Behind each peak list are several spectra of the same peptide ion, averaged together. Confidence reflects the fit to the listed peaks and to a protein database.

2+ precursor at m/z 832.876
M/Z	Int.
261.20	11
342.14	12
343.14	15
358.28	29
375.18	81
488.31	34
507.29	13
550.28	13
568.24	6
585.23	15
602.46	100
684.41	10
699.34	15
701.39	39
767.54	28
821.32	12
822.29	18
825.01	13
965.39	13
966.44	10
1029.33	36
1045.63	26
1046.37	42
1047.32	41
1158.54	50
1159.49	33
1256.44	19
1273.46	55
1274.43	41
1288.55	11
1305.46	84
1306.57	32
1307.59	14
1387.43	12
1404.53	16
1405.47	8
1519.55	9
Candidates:
* NNMFNNNDVNINNK (prob. 99%)
Mods: none | Theoretical neutral mass: 1663.7373 Da | Stretches of unproven order: N1-M3, N5-D8, N13-K14
Interpreted peaks: y2 (261.20); b3-H2O (342.14); b3-NH3 (343.14); y3 (375.18); y4 (488.31); b4 (507.29); y5-NH3 (585.23); y5 (602.46); y6-NH3 (684.41); y6 (701.39); a7 (821.32); b9-NH3 (1046.37); y10 (1158.54); y10 iso1 (1159.49); y11-NH3 (1288.55); y11 (1305.46); y11 iso1 (1306.57); b12 (1404.53); b12 iso1 (1405.47)

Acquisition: Material from Plasmodium falciparum was analysed. Precursors were fragmented using CID. Fragments were measured at unit resolution, so match them within 0.5 m/z.